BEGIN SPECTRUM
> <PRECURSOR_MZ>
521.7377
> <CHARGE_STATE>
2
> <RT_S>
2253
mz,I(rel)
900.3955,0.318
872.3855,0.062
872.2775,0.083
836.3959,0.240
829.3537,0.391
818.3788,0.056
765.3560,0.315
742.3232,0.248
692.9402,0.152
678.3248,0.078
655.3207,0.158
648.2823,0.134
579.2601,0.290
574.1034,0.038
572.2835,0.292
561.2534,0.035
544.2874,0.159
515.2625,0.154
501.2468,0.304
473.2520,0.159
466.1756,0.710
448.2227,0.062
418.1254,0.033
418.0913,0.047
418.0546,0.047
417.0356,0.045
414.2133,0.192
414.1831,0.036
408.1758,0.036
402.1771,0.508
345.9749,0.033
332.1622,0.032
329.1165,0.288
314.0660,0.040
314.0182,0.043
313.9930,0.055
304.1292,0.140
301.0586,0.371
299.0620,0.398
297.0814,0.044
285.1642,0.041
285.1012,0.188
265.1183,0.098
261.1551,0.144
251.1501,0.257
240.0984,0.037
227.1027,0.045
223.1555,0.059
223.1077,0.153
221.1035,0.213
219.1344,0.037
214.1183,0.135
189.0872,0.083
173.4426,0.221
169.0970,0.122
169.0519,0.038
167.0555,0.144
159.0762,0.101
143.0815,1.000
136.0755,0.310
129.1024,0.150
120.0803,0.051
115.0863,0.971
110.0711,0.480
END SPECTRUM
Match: AAASYLHM[Oxidation]Y, very high
Error: +1.8 ppm
Intensity explained: 64%
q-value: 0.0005
Precursor neutral mass: 1041.461 Da
Marked peaks:
y_2 329.1165
y_3 466.1756
y_4 579.2601
y_5 742.3232
y_6 829.3537
y_7 900.3955
b_2 143.0815
b_3 214.1183
y_2-CH4SO 265.1183
y_3-CH4SO 402.1771
y_4-CH4SO 515.2625
y_4-H2O 561.2534
y_5-CH4SO 678.3248
y_6-CH4SO 765.3560
y_7-CH4SO 836.3959
a_2 115.0863
int(AS) 159.0762
int(LH-CO) 223.1555
int(LH) 251.1501
int(HM[Oxidation]) 285.1012
int(YLH) 414.2133
int(SYLH) 501.2468
immonium H 110.0711
immonium Y 136.0755

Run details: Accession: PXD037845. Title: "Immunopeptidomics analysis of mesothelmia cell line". Sample: Homo sapiens. Enzyme field: none; sample not digested. The peptides were measured on Orbitrap Fusion.